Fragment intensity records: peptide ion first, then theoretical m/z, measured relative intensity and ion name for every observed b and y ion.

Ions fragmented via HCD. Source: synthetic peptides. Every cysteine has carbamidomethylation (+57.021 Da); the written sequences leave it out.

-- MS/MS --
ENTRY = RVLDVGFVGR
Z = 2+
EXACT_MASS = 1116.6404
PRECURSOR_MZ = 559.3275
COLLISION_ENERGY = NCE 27
#peak_mz | I | label
961.55 | 170 | y9
943.54 | 122 | b9
886.51 | 136 | b8
862.48 | 82 | y8
787.45 | 123 | b7
749.39 | 66 | y7
640.38 | 75 | b6
634.37 | 999 | y6
583.36 | 40 | b5
535.30 | 67 | y5
484.29 | 949 | b4
478.28 | 37 | y4
369.26 | 30 | b3
331.21 | 15 | y3
232.14 | 19 | y2
175.12 | 190 | y1

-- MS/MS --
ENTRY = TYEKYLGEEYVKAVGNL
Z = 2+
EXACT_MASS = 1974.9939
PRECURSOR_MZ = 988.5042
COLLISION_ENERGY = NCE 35
#peak_mz | I | label
1454.75 | 109 | y13
1375.64 | 140 | b11
1291.69 | 82 | y12
1276.57 | 142 | b10
1178.61 | 151 | y11
1113.51 | 153 | b9
992.54 | 69 | y9
984.47 | 88 | b8
863.50 | 45 | y8
855.42 | 91 | b7
837.42 | 54 | b14++
798.40 | 284 | b6
791.93 | 59 | y14++
787.89 | 109 | b13++
700.44 | 116 | y7
685.32 | 677 | b5
601.37 | 549 | y6
522.26 | 223 | b4
402.23 | 99 | y4
394.16 | 373 | b3
303.17 | 80 | y3
265.12 | 999 | b2
246.14 | 122 | y2
132.10 | 32 | y1

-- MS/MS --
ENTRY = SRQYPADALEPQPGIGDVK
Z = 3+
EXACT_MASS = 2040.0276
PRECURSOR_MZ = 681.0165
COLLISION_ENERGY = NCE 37
#peak_mz | I | label
1131.54 | 199 | b10
1002.50 | 145 | b9
910.50 | 279 | y9
889.42 | 492 | b8
818.38 | 771 | b7
813.45 | 28 | y8
727.36 | 21 | b13++
703.35 | 60 | b6
685.39 | 999 | y7
588.34 | 82 | y6
535.26 | 190 | b4
531.31 | 73 | y5
445.21 | 123 | b8++
418.23 | 145 | y4
409.69 | 71 | b7++
372.20 | 40 | b3
343.20 | 29 | y7++
316.66 | 34 | b5++
246.18 | 184 | y2
244.14 | 37 | b2
147.11 | 144 | y1

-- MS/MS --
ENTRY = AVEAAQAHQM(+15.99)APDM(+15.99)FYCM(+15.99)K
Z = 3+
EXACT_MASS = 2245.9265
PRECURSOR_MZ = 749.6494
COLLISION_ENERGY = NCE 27
#peak_mz | I | label
1194.46 | 55 | y9
1123.43 | 290 | y8
1053.48 | 37 | b10
1038.92 | 800 | y17++
974.40 | 417 | y16++
938.88 | 335 | y15++
911.35 | 88 | y6
903.36 | 100 | y14++
803.81 | 65 | y12++
764.31 | 81 | y5
617.24 | 95 | y4
597.74 | 57 | y9++
562.22 | 388 | y8++
527.24 | 85 | b10++
456.18 | 40 | y6++
454.18 | 153 | y3
442.23 | 71 | b5
371.19 | 155 | b4
300.16 | 329 | b3
294.15 | 61 | y2
171.11 | 999 | b2
147.11 | 70 | y1

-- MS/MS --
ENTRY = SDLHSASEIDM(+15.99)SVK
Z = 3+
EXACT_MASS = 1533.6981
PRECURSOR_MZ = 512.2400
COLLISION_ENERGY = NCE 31
#peak_mz | I | label
1082.50 | 23 | y10
924.43 | 43 | y8
837.40 | 70 | y7
827.35 | 362 | b8
724.34 | 43 | y13++
708.36 | 450 | y6
698.31 | 184 | b7
666.83 | 59 | y12++
611.28 | 185 | b6
610.28 | 43 | y11++
595.28 | 999 | y5
540.24 | 105 | b5
480.25 | 191 | y4
453.21 | 125 | b4
414.18 | 31 | b8++
354.68 | 143 | y6++
333.21 | 97 | y3
306.14 | 21 | b6++
298.14 | 64 | y5++
246.18 | 51 | y2
203.07 | 62 | b2
147.11 | 519 | y1

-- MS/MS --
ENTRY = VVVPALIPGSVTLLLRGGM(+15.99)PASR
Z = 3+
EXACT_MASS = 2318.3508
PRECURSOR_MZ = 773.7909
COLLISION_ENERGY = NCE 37
#peak_mz | I | label
1627.89 | 13 | y16
1061.11 | 21 | y21++
1029.61 | 74 | b21++
1011.58 | 282 | y20++
963.05 | 66 | y19++
927.54 | 91 | y18++
870.99 | 123 | y17++
814.45 | 999 | y16++
765.92 | 62 | y15++
737.41 | 20 | y14++
691.32 | 18 | y7
644.36 | 16 | y12++
579.39 | 21 | b6
537.30 | 19 | y10++
430.24 | 69 | y4
424.21 | 21 | y8++
395.27 | 185 | b4
298.21 | 80 | b3
262.15 | 19 | y2
199.14 | 940 | b2
175.12 | 100 | y1

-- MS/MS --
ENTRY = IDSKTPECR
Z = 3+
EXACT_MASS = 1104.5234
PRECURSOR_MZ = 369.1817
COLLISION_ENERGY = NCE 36
#peak_mz | I | label
662.29 | 298 | y5
561.24 | 999 | y4
464.19 | 60 | y3
335.15 | 240 | y2
281.13 | 96 | y4++
175.12 | 478 | y1

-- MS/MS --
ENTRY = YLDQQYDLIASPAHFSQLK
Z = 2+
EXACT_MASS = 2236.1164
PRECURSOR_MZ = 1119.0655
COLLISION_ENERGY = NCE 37
#peak_mz | I | label
1426.77 | 206 | y13
1311.74 | 180 | y12
1198.66 | 310 | y11
1085.57 | 686 | y10
1014.54 | 560 | y9
927.50 | 999 | y8
926.39 | 65 | b7
830.45 | 188 | y7
759.41 | 672 | y6
648.30 | 252 | b5
622.36 | 546 | y5
520.24 | 350 | b4
475.29 | 485 | y4
392.18 | 654 | b3
388.26 | 54 | y3
277.15 | 840 | b2
260.20 | 255 | y2
147.11 | 154 | y1

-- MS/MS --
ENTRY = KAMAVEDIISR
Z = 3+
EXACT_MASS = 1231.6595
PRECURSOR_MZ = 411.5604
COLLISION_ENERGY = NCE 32
#peak_mz | I | label
745.35 | 316 | b7
732.39 | 119 | y6
630.33 | 44 | b6
603.35 | 352 | y5
501.29 | 363 | b5
488.32 | 257 | y4
402.22 | 171 | b4
375.24 | 999 | y3
331.18 | 84 | b3
262.15 | 431 | y2
251.15 | 47 | b5++
200.14 | 69 | b2
175.12 | 712 | y1

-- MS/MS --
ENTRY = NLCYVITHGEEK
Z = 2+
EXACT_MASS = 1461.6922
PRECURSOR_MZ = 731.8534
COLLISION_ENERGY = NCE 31
#peak_mz | I | label
1316.59 | 40 | b11
1235.57 | 999 | y10
1187.55 | 78 | b10
1075.54 | 998 | y9
1058.51 | 21 | b9
1001.49 | 22 | b8
912.48 | 778 | y8
813.41 | 822 | y7
763.38 | 21 | b6
700.33 | 679 | y6
674.83 | 177 | y11++
650.30 | 112 | b5
618.29 | 502 | y10++
599.28 | 431 | y5
551.23 | 115 | b4
538.27 | 80 | y9++
462.22 | 309 | y4
456.74 | 23 | y8++
405.20 | 28 | y3
388.16 | 586 | b3
276.16 | 124 | y2
228.13 | 419 | b2
147.11 | 84 | y1

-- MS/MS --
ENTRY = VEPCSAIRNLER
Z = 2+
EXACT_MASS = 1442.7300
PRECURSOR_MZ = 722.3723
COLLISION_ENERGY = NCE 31
#peak_mz | I | label
1269.63 | 100 | b11
1215.63 | 18 | y10
1140.58 | 8 | b10
1027.50 | 7 | b9
958.54 | 7 | y8
913.46 | 16 | b8
687.39 | 5 | y5
672.84 | 41 | y11++
644.27 | 3 | b6
608.32 | 999 | y10++
573.23 | 3 | b5
531.29 | 27 | y4
514.25 | 9 | b9++
479.78 | 20 | y8++
436.26 | 6 | y7++
417.25 | 10 | y3
304.16 | 10 | y2
229.12 | 51 | b2
175.12 | 183 | y1

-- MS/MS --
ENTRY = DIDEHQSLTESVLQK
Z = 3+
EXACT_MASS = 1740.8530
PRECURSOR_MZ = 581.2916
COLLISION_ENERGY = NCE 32
#peak_mz | I | label
1132.62 | 133 | y10
1004.56 | 279 | y9
938.42 | 140 | b8
825.34 | 624 | b7
804.45 | 999 | y7
757.38 | 861 | y13++
738.31 | 217 | b6
703.40 | 635 | y6
699.86 | 76 | y12++
635.34 | 262 | y11++
610.25 | 218 | b5
574.36 | 854 | y5
487.32 | 251 | y4
413.17 | 111 | b7++
402.73 | 72 | y7++
388.26 | 743 | y3
344.15 | 98 | b3
275.17 | 519 | y2
244.17 | 373 | y4++
229.12 | 604 | b2
147.11 | 736 | y1

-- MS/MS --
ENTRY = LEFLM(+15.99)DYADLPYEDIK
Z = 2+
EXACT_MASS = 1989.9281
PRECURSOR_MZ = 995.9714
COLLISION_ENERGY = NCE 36
#peak_mz | I | label
1488.66 | 10 | y12
1341.62 | 72 | y11
1226.59 | 80 | y10
1063.53 | 158 | y9
992.49 | 134 | y8
877.47 | 313 | y7
764.38 | 980 | y6
667.33 | 81 | y5
650.32 | 20 | b5
504.27 | 173 | y4
503.29 | 29 | b4
375.22 | 180 | y3
260.20 | 238 | y2
243.13 | 999 | b2
147.11 | 140 | y1

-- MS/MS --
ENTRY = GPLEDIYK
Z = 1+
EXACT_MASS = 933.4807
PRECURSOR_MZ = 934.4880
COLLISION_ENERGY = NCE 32
#peak_mz | I | label
788.38 | 441 | b7
780.41 | 67 | y6
667.33 | 384 | y5
625.32 | 999 | b6
538.29 | 567 | y4
512.24 | 882 | b5
423.26 | 518 | y3
397.21 | 330 | b4
310.18 | 315 | y2
268.17 | 218 | b3
155.08 | 146 | b2
147.11 | 122 | y1